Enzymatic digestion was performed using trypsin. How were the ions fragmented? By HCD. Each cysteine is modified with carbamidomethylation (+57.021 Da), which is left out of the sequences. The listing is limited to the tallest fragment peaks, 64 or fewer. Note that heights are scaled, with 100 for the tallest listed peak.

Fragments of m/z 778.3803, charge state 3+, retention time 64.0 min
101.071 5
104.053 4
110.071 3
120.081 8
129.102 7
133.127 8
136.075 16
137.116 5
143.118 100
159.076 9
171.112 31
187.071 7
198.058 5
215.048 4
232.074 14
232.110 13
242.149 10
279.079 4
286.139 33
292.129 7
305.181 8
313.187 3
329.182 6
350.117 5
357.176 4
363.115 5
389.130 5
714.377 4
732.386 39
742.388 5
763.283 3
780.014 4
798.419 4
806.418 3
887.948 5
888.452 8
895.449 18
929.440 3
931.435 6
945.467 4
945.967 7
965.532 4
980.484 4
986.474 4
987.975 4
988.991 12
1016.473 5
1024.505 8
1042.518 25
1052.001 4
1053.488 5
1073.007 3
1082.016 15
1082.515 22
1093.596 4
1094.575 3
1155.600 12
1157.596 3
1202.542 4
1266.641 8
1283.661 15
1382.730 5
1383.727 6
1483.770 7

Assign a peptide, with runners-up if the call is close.
  GIDASDYQTVQIFYPSKDGTK - 99%

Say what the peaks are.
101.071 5 imm. Q
104.053 4 ?
110.071 3 ?
120.081 8 imm. F
129.102 7 y1-H2O
133.127 8 ?
136.075 16 imm. Y
137.116 5 ?
143.118 100 a2
159.076 9 int(AS)
171.112 31 b2
187.071 7 int(DA)
198.058 5 ?
215.048 4 ?
232.074 14 ?
232.110 13 ?
242.149 10 int(QI)
279.079 4 ?
286.139 33 b3
292.129 7 int(YQ)
305.181 8 y3
313.187 3 int(PSK)
329.182 6 a4
350.117 5 ?
357.176 4 b4
363.115 5 ?
389.130 5 int(DASD)
714.377 4 y7-H2O
732.386 39 y7
742.388 5 y13^2
763.283 3 ?
780.014 4 ?
798.419 4 ?
806.418 3 y14^2
887.948 5 y15^2
888.452 8 y15^2+i
895.449 18 y8
929.440 3 ?
931.435 6 ?
945.467 4 y16^2
945.967 7 y16^2+i
965.532 4 ?
980.484 4 ?
986.474 4 ?
987.975 4 ?
988.991 12 y17^2
1016.473 5 ?
1024.505 8 y18^2
1042.518 25 y9
1052.001 4 ?
1053.488 5 ?
1073.007 3 y19-H2O^2
1082.016 15 y19^2
1082.515 22 y19^2+i
1093.596 4 ?
1094.575 3 ?
1155.600 12 y10
1157.596 3 ?
1202.542 4 ?
1266.641 8 y11-NH3
1283.661 15 y11
1382.730 5 y12
1383.727 6 y12+i
1483.770 7 y13

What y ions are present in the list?
y3, y7, y8, y9, y10, y11, y12, y13, y14, y15, y16, y17, y18 and y19.

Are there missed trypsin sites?
Count: 1. Location: after K17.

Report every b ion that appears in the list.
b2, b3 and b4.